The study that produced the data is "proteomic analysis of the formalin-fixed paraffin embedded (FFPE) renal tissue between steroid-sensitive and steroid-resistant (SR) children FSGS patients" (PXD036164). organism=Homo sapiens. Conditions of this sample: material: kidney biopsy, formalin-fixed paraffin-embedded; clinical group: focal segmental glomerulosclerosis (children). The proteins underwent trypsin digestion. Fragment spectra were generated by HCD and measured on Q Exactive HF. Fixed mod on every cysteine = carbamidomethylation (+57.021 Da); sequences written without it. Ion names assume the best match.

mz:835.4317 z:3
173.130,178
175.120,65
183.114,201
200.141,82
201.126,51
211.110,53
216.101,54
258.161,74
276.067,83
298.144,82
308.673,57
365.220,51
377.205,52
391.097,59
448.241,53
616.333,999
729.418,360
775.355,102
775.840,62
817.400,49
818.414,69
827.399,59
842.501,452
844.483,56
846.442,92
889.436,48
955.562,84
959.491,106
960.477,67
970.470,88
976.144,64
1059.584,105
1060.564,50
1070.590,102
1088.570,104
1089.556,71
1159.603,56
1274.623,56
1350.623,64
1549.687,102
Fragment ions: 377.205 y3 +SE(me)K | 448.241 y4 +A | 616.333 y6 +PA | 308.673 y6²⁺ | 729.418 y7 +I | 842.501 y8 +L | 200.141 b2 +AK | 846.442 b8 | 1088.570 b10 +LE | 1159.603 b11 +A | 1274.623 b12 +D | 1549.687 b14 +CD | 775.355 b14²⁺ | 183.114 b2-NH3 | 173.130 internal SI-CO | 201.126 internal SI | 276.067 internal DC | 391.097 internal DCD
Interpretation: AKPYEGSILEADCDILIPAASE(me)K (confidence 0.70); AKPYEGSILEADCDILIPAASEK(me) (confidence 0.15)
Too few site-determining ions to place the modification firmly.
Protein: Glutamate dehydrogenase 1, mitochondrial (GLUD1, P00367) | Protein positions: 364-386 | Organism: Homo sapiens